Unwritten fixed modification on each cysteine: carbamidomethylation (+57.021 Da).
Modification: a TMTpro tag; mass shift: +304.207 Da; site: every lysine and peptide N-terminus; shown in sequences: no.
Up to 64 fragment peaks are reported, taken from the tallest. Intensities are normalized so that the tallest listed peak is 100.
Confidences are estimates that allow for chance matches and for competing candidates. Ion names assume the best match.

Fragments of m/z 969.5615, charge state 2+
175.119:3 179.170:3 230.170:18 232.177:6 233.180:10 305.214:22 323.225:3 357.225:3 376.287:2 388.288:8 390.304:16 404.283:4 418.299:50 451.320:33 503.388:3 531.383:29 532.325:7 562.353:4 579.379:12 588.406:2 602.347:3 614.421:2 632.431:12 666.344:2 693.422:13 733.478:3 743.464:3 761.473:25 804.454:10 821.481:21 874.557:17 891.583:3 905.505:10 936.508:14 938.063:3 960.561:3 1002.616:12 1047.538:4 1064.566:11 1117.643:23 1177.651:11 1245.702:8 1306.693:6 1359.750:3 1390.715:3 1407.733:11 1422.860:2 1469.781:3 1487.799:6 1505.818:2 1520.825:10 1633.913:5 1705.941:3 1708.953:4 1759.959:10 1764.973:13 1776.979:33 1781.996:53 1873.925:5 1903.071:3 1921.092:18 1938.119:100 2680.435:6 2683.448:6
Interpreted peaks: y1 +K = 451.320 | y2 +Q = 579.379 | y3 +N = 693.422 | y4 +Q = 821.481 | y5 +D = 936.508 | y6 +Q = 1064.566 | y7 +L = 1177.651 | y8 +E = 1306.693 | y9 +T = 1407.733 | y10 +I = 1520.825 | b1 +L = 418.299 | b2 +I = 531.383 | b3 +T = 632.431 | b4 +E = 761.473 | b5 +L = 874.557 | b6 +Q = 1002.616 | b7 +D = 1117.643 | b8 +Q = 1245.702 | b9 +N = 1359.750 | b10 +Q = 1487.799 | y2-NH3 = 562.353 | y4-NH3 = 804.454 | y6-NH3 = 1047.538 | y9-NH3 = 1390.715 | b3-H2O = 614.421 | b4-H2O = 743.464 | b10-H2O = 1469.781 | a1 = 390.304 | a2 = 503.388 | a4 = 733.478 | prec-H2O^2+ = 960.561 | prec = 1938.119 | tag ion = 305.214
Call: LITELQDQNQK (99%)
Mass error: +0.3 ppm
Share of listed intensity explained: 66%
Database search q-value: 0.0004
Protein: Kinesin-like protein (KIF5B, A0A9F2R9D9)
Species: Python bivittatus

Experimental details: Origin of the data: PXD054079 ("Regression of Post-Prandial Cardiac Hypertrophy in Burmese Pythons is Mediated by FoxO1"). organism=Python bivittatus. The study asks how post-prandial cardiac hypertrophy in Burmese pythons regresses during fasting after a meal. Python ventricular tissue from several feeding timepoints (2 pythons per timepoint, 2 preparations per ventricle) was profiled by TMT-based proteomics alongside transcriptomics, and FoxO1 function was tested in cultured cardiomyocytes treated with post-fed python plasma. Recorded for this sample: material: heart ventricle tissue; mixed: pooled feeding timepoints (TMT multiplex). Digestion protease: trypsin. Source instrument: Q Exactive HF-X. The software merged each recognised isotope cluster into one peak at charge 1.